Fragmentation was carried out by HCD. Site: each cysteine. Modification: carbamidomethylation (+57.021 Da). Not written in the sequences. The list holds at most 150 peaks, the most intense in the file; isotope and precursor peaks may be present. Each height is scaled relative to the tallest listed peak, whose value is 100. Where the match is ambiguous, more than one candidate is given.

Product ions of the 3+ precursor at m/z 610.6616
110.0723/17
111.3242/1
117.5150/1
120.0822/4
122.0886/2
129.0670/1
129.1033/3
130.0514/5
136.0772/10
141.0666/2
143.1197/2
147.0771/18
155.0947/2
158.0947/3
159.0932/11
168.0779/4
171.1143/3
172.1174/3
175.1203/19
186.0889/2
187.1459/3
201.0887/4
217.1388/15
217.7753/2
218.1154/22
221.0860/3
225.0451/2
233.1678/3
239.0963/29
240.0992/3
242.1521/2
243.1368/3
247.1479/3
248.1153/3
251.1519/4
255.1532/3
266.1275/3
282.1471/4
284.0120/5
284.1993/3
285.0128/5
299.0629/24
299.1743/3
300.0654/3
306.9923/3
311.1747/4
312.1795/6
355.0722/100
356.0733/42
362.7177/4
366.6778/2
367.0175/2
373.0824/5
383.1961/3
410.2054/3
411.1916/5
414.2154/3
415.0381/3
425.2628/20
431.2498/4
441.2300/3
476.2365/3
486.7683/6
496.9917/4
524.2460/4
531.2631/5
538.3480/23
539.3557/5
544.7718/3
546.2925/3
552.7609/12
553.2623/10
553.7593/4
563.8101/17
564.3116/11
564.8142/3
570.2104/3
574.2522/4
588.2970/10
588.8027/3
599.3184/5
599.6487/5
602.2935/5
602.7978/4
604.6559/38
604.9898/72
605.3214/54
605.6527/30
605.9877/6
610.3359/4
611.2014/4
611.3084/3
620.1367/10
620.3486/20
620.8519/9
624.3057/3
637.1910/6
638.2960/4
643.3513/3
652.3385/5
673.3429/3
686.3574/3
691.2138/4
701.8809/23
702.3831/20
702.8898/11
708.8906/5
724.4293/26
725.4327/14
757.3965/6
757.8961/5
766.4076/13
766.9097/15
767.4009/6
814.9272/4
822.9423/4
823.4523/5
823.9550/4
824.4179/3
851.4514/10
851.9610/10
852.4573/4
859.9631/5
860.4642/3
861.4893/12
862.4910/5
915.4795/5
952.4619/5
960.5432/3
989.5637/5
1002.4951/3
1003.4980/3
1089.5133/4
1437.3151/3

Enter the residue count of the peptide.
It has 14 residues.

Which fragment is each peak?
175.1203 y1 +R, 312.1795 y2 +H, 425.2628 y3 +L, 538.3480 y4 +I, 724.4293 y5 +W, 362.7177 y5^2+, 861.4893 y6 +H, 431.2498 y6^2+, 989.5637 y7 +Q, 563.8101 y8^2+ +H, 620.3486 y9^2+ +L, 701.8809 y10^2+ +Y, 766.4076 y11^2+ +E, 822.9423 y12^2+ +L, 851.4514 y13^2+ +G, 186.0889 b2 +QG, 299.1743 b3 +L, 486.7683 y7-NH3^2+, 757.3965 y11-H2O^2+, 168.0779 b2-H2O, 282.1471 b3-NH3, 410.2054 b4-H2O, 411.1916 b4-NH3, 574.2522 b5-NH3, 686.3574 b6-H2O, 952.4619 b8-NH3, 476.2365 b8-H2O^2+, 1089.5133 b9-NH3, 544.7718 b9-H2O^2+, 638.2960 b10-NH3^2+, 158.0947 a2, 604.6559 precursor-H2O^3+, 604.9898 precursor-NH3^3+, 143.1197 int(GL-CO), 171.1143 int(GL), 243.1368 int(LE), 251.1519 int(LH), 266.1275 int(HQ), 414.2154 int(YLH), 110.0723 imm(H), 136.0772 imm(Y), 159.0932 imm(W), 539.3557 y4 isotope, 564.3116 y8^2+ isotope, 564.8142 y8^2+ 2nd isotope, 605.3214 precursor-NH3^3+ isotope, 605.6527 precursor-NH3^3+ 2nd isotope, 605.9877 precursor-NH3^3+ 3rd isotope, 620.8519 y9^2+ isotope, 702.3831 y10^2+ isotope, 702.8898 y10^2+ 2nd isotope, 725.4327 y5 isotope, 757.8961 y11-H2O^2+ isotope, 766.9097 y11^2+ isotope, 862.4910 y6 isotope

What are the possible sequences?
QGLEYLHQHWILHR (near certain, 99%)

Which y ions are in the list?
y1, y2, y3, y4, y5, y6, y7, y8, y9, y10, y11, y12 and y13.

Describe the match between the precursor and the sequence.
Theory gives m/z 610.6568; the error is then +7.9 ppm.